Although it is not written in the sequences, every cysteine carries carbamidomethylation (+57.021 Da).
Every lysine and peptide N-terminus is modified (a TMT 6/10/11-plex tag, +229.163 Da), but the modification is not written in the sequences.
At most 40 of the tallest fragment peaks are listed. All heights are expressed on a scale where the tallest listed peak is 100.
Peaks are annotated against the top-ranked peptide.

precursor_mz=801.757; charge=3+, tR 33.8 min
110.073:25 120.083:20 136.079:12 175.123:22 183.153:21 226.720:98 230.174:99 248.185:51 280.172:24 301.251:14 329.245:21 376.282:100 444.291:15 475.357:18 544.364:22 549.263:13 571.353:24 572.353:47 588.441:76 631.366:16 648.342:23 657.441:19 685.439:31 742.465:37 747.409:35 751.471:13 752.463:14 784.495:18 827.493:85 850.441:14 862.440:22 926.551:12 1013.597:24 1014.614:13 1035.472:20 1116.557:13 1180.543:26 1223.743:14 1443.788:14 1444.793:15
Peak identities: 175.123 y1; 631.366 y7; 827.493 y9; 1013.597 y11; 1223.743 y13; 549.263 b3; 648.342 b4; 747.409 b5; 862.440 b6; 1180.543 b9; 1116.557 b9-CH4SO; 230.174 tag ion; 1014.614 y11 isotope
Candidates, best first:
#1 GM[+15.9949]DVVDM[+15.9949]GNPLSVPVGGATLGR	90%
Formula: C98[13C]4H172N27[15N]O34S2; Intensity explained: 34%; Protein: ATP synthase subunit beta, chloroplastic (atpB, P19366); Residues: 88-109; Species: Arabidopsis thaliana; Neutral mass: 2402.249 Da

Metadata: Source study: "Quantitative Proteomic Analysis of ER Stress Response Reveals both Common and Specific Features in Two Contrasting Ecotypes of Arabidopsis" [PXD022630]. The analysed material came from Arabidopsis thaliana. The enzyme used for digestion was trypsin. Setup: Q Exactive, HCD.